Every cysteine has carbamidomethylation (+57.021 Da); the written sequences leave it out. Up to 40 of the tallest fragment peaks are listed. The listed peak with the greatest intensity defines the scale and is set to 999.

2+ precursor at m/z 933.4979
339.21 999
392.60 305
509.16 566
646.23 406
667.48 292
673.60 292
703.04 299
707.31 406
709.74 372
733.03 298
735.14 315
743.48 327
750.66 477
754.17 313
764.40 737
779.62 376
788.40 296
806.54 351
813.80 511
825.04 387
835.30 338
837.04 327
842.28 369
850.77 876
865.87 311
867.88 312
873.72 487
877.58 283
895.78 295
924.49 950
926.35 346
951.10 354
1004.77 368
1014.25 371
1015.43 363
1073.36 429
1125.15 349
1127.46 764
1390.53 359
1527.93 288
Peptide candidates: {"K[Label:13C(6)15N(2)]K[Label:13C(6)15N(2)]HEEAIHAVACHPSK[Label:13C(6)15N(2)]": "99%"}
Calculated monoisotopic mass: 1864.9792 Da | Explained intensity: 36% | Backbone bonds with an ion: 8 of 15 | Protein: Striatin-4 (STRN4, Q9NRL3) | Protein positions: 722-737 | Taxon: Homo sapiens
Identified fragments:
339.21 → y3
924.49 → precursor-H2O(2+)
1127.46 → y10
764.40 → b13(2+)
707.31 → y6
1014.25 → y9
1390.53 → b12
806.54 → y7
865.87 → y15(2+)
788.40 → y7-H2O or y14-H2O(2+)
1527.93 → b13
877.58 → y8

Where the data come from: Sampled organism(s): Homo sapiens. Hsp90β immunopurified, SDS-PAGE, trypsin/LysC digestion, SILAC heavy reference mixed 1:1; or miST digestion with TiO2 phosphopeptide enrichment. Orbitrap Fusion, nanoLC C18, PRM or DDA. Measurements were performed with Orbitrap Fusion as the instrument. Fragments were measured at unit resolution, so match them within 0.5 m/z.